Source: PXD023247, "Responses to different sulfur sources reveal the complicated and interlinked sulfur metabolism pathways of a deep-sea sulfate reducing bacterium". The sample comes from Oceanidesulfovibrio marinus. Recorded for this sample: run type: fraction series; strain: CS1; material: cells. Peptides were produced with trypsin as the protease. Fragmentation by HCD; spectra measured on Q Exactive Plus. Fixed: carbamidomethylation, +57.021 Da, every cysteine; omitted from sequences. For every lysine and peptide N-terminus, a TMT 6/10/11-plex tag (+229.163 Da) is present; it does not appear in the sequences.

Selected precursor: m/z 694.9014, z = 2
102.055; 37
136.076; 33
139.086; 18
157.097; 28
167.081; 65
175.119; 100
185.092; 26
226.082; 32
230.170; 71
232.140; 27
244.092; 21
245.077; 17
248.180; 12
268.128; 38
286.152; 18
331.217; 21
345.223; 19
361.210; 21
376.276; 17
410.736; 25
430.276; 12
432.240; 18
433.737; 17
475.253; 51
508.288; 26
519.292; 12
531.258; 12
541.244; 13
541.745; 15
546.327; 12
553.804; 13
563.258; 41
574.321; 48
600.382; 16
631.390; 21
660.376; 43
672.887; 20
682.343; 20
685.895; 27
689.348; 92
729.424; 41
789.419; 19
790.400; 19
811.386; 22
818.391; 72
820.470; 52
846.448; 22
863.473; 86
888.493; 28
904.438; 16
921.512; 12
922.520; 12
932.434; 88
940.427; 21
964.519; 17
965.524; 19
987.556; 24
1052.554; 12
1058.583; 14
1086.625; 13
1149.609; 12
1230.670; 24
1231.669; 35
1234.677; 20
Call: TTLDEVVVQR - confident, 99%
Modifications: only the fixed ones | Molecular formula: C57[13C]4H106N15[15N]O20 | Matched intensity: 25% | Bond coverage: 7 of 9 | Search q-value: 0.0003
Annotation: 102.06 (immonium E) | 175.12 (y1) | 230.17 (cleaved tag) | 286.15 (y2-NH3) | 331.22 (b1) | 600.38 (y5) | 660.38 (b4) | 685.90 (precursor-H2O++) | 729.42 (y6) | 789.42 (b5) | 888.49 (b6) | 987.56 (b7) | 1058.58 (y9) | 1086.63 (b8)